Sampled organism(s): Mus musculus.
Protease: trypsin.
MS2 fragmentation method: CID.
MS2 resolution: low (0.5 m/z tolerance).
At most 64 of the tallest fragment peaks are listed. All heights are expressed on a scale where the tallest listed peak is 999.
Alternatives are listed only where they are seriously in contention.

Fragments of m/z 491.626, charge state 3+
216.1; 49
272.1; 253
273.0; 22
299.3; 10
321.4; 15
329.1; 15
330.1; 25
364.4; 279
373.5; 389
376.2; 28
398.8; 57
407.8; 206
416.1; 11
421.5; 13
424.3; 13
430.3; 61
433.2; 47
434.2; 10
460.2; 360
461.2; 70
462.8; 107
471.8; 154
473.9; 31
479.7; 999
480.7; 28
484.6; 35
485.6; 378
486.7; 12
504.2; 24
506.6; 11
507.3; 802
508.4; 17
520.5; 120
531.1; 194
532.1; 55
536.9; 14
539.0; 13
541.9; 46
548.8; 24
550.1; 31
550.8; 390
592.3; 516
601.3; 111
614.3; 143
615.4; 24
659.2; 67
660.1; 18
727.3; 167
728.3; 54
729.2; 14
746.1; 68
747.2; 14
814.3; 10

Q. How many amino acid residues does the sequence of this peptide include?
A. The peptide has 12 residues.

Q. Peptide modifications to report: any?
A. Yes. Modification(s): a TMT 6/10/11-plex tag on the N-terminus.

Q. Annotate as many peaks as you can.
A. b8^2 (507.3); b10-H2O^2 (592.3); b9^2 (550.8); y7^2 (373.5); parent-H2O^3 (485.6); y4 (460.2); b5^2 or y7-H2O^2 (364.4); y2 (272.1); b6^2 (407.8); y5 (531.1); b5 (727.3); b7^2 (471.8); b4 (614.3); b10^2 (601.3); b7-H2O^2 (462.8); y4 iso1 (461.2); y7 (746.1); y6 (659.2); y8^2 (430.3); b6-H2O^2 (398.8); y5 iso1 (532.1); b5 iso1 (728.3); y6^2 (330.1); b4 iso1 (615.4); y6 iso1 (660.1); y7 iso1 (747.2)

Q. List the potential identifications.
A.
1. [TMT6plex]-TLGIISQASTPR, probability 99%

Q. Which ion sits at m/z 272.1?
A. Ion: y2. m/z: 272.1. Corresponds to the last 2 residues (PR), charge 1+.

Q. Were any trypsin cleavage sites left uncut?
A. Zero missed sites.

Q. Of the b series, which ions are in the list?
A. b4, b5, b6, b7, b8, b9 and b10.